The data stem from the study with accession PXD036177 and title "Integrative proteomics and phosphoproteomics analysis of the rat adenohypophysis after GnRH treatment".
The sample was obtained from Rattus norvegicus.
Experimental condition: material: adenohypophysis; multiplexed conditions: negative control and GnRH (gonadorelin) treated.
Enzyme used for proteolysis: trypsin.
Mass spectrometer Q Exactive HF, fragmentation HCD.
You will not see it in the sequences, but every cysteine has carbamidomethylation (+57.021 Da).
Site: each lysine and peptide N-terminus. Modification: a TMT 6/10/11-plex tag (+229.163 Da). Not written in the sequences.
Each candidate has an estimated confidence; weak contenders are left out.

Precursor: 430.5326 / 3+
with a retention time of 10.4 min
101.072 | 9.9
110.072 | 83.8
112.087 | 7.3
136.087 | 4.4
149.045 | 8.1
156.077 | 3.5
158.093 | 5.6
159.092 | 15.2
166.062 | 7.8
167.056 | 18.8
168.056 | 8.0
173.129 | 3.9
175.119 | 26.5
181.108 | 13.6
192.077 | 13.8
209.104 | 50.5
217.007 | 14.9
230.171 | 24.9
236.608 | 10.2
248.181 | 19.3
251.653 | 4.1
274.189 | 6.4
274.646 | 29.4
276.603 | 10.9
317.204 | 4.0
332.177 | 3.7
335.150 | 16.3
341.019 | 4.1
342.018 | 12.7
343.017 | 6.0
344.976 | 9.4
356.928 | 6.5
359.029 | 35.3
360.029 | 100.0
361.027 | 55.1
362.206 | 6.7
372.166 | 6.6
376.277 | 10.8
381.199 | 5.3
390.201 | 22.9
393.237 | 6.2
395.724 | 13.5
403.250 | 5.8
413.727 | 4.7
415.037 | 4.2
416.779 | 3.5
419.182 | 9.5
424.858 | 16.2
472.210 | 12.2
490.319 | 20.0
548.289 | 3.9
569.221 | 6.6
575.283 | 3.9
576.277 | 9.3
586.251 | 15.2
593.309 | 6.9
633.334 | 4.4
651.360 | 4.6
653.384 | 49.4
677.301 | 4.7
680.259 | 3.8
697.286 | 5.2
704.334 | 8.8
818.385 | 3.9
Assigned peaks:
101.07	imm. Q
110.07	imm. H
112.09	imm. R-NH3
158.09	y1-NH3
159.09	imm. W
175.12	y1
230.17	tag ion
236.61	y3(2+)
335.15	y2
362.21	a1
390.20	b1
424.86	precursor-NH3(3+)
472.21	y3
548.29	a2
569.22	y4-NH3
576.28	b2
586.25	y4
697.29	y5-NH3
704.33	b3
818.39	b4
Leading candidate: CWQNHCR, high, 99%
Mods: only the fixed ones | Precursor error: +0.3 ppm | Share of listed intensity explained: 33% | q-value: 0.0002 | Species: Rattus norvegicus | Precursor neutral mass: 1288.576 Da | Residues the ladder does not order: none